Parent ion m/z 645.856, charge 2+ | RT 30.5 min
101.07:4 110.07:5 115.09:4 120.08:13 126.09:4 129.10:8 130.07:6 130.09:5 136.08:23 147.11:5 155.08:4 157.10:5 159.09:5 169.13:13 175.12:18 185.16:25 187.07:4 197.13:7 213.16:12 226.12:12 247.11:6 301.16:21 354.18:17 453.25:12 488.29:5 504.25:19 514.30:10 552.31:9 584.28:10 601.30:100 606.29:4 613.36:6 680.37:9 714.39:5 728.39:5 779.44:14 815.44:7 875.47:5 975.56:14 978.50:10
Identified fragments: y1 175.12; y4 552.31; y5 680.37; y6 779.44; y8 975.56; y8++ 488.29; imm. Q 101.07; imm. Y 136.08
Top hit: LSDPVVQYTLR
Conf.: 99%
Modified residues: none | Calculated monoisotopic mass: 1289.6980 Da | Backbone bonds with an ion: 5 of 10

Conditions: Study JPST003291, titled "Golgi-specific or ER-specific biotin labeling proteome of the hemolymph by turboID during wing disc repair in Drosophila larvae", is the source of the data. Organism: Drosophila melanogaster. Conditions of this sample: material: larval hemolymph; genotype: fat body Mgat2-V5-TurboID (Golgi-targeted); treatment: wing disc ablation. Digestion: trypsin. Note that the data were acquired on Q Exactive with HCD fragmentation.